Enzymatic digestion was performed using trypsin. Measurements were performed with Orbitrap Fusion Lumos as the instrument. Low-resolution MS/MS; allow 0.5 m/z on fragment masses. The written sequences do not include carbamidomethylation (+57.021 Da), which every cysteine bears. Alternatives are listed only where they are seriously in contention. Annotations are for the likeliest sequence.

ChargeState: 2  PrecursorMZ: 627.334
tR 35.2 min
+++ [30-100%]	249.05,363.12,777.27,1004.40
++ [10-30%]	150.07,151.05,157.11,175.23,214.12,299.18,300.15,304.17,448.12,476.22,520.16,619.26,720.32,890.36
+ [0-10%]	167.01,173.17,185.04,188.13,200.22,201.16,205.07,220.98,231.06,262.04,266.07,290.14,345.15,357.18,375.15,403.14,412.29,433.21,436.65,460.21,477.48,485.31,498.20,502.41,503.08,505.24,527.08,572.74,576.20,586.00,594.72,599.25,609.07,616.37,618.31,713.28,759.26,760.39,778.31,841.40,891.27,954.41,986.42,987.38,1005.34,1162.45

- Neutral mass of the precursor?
  1252.653 Da, obtained as 2 × (m/z − 1.00728).

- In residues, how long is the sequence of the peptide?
  The peptide has 11 residues.

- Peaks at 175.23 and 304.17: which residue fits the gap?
  The match is glutamate (E): gap 128.94, residue mass 129.04.

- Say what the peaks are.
    175.23 y(1) +R
  304.17 y(2) +E
  505.24 y(4) +SN
  576.20 y(5) +A
  713.28 y(6) +H
  357.18 y(6) 2+
  841.40 y(7) +Q
  954.41 y(8) +I
  201.16 b(2) +SL
  476.22 b(9) 2+
  157.11 y(1)-H2O
  173.17 a(2)
  618.31 precursor-H2O 2+

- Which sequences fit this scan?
  SLVIQHASNER
Estimated probability: 0.99
Could also be: -